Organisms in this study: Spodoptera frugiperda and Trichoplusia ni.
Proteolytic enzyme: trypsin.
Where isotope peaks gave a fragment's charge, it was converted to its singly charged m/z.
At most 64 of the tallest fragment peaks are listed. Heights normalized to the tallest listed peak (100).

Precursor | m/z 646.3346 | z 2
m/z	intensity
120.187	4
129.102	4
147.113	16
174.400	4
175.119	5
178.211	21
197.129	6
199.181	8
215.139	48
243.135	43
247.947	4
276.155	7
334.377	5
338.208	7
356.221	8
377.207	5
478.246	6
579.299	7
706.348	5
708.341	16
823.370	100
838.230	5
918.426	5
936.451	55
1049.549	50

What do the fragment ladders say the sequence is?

Precursor: m/z 646.3346; charge: 2+; neutral mass: 1290.655 Da.

From the C-terminus, the y series, with water plus one proton (19.018) as its origin:
y1 147.113: +128.095 = K
y2 276.155: +129.042 = E
y3 377.207: +101.052 = T
y4 478.246: +101.039 = T
y5 579.299: +101.053 = T
y6 708.341: +129.042 = E
y7 823.370: +115.029 = D
y8 936.451: +113.081 = L/I
y9 1049.549: +113.098 = L/I
Remaining mass between the last y ion and MH+: 242.11 = a gap, perhaps E + L/I, or N + Q

The b-ion series, read from the N-terminus, with a start of 1.007 (one proton):
b2 243.135: +242.128 = a gap, perhaps E + L/I, or K + N
b3 356.221: +113.086 = L/I

That gives (242.128 Da)LLDETTTEK; these steps do not settle the rest. Read L as L or I.

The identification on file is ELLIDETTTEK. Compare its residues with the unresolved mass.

- EL: calculated 242.127, observed 242.128
Peptide mass: 1290.655 Da (calculated).

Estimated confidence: high
Interpreted peaks: 129.102 -> y1-H2O, 147.113 -> y1, 215.139 -> a2, 243.135 -> b2, 276.155 -> y2, 338.208 -> b3-H2O, 356.221 -> b3, 377.207 -> y3, 478.246 -> y4, 579.299 -> y5, 708.341 -> y6, 823.370 -> y7, 918.426 -> y8-H2O, 936.451 -> y8, 1049.549 -> y9